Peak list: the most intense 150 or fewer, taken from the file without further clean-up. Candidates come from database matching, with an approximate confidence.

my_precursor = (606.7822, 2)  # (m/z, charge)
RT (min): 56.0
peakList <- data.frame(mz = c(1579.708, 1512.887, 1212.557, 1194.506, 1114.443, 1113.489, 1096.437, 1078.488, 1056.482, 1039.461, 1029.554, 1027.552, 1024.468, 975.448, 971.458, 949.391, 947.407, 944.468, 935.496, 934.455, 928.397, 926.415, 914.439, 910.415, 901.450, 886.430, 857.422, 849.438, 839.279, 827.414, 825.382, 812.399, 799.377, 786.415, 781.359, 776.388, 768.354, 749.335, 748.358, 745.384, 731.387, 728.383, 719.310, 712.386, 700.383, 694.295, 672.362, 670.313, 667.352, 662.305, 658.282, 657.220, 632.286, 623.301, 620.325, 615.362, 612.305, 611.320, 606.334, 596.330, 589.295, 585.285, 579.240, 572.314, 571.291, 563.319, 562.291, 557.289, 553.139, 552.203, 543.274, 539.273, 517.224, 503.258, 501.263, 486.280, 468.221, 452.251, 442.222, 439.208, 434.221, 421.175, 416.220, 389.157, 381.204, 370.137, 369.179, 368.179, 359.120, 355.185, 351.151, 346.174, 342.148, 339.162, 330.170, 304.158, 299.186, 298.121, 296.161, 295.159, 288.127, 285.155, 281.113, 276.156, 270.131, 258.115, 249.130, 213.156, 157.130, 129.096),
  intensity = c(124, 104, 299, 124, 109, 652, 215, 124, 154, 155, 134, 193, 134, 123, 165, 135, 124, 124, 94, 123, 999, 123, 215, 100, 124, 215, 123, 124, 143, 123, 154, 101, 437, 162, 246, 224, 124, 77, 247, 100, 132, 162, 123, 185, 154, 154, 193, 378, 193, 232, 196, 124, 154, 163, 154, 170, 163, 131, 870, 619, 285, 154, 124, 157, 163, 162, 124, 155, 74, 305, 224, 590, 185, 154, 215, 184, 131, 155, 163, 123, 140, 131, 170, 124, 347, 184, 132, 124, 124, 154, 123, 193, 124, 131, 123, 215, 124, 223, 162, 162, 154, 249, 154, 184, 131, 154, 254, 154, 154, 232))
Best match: VGQEEMSASFK, 0.99
Mods: none
Elemental formula: C51H81N13O19S
Share of listed intensity explained: 20%
Cleavages seen: 7 of 10
Measured neutral mass: 1211.550 Da
Order not shown by the fragments: A8-K11
Peak assignments: 928.397 (y8); 1113.489 (y10); 539.273 (y5); 799.377 (y7); 670.313 (y6); 1212.557 (p); 285.155 (b3); 781.359 (y7-H2O); 452.251 (y4); 1039.461 (y9-NH3); 1056.482 (y9)

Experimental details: Conditions of this sample: organism: marine sediment microbial community; material: marine sediment proteome. Proteolytic enzyme: trypsin. Note that the instrument was TripleTOF 5600.